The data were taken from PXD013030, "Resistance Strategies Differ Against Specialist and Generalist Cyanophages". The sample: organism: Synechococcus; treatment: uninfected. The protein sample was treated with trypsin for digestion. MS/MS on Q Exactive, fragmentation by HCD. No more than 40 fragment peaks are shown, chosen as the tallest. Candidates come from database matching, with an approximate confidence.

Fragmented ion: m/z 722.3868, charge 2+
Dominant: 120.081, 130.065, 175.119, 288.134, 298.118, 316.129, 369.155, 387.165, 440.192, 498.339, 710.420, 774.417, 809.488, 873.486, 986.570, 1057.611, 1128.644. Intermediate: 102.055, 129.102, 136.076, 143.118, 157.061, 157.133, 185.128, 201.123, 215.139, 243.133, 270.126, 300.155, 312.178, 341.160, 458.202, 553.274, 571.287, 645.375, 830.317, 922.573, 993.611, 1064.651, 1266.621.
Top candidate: EWAALVEM[Oxidation]PLIR, probability 0.99
Mods: oxidation on M8 | Precursor mass error: -0.1 ppm | Share of listed intensity explained: 77% | Backbone bonds with an ion: 8 of 11 | Residues whose order the peaks leave open: E1-W2, P9-I11
Interpreted peaks:
102.055,a1
157.133,int(AL-CO)
175.119,y1
185.128,int(AL)
288.134,a2
298.118,b2-H2O
316.129,b2
369.155,b3-H2O
387.165,b3
440.192,b4-H2O
458.202,b4
498.339,y4
553.274,b5-H2O
571.287,b5
645.375,y5
710.420,y6-CH4SO
774.417,y6
809.488,y7-CH4SO
873.486,y7
922.573,y8-CH4SO
986.570,y8
993.611,y9-CH4SO
1057.611,y9
1064.651,y10-CH4SO
1128.644,y10